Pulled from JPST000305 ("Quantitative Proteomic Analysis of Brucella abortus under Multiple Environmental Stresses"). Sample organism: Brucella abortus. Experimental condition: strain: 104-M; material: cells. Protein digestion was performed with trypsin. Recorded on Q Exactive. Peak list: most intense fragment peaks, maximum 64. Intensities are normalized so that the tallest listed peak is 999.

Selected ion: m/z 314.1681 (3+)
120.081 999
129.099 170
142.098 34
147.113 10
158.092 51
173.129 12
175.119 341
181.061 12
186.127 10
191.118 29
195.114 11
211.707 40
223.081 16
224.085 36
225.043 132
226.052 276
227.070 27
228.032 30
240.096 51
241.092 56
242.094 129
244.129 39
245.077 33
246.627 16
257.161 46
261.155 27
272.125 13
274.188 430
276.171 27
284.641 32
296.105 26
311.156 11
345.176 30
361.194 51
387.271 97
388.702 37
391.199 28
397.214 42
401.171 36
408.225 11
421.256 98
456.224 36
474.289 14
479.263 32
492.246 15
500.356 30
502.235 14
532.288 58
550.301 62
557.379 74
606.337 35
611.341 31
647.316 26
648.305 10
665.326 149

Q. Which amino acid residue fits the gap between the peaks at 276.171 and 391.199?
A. For a gap of 115.028, the match is aspartate (D), with residue mass 115.027.

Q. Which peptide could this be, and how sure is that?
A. FKDEFVR (0.99)

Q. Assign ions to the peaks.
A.
mz,ion
120.081,immonium F
274.188,y2
175.119,y1
665.326,y5
421.256,y3
550.301,y4
532.288,y4-H2O
158.092,y1-NH3
257.161,y2-NH3
397.214,y6++
244.129,internal-KD
388.702,y6-NH3++
245.077,internal-DE
391.199,b3
276.171,b2
647.316,y5-H2O
502.235,b4-H2O
648.305,y5-NH3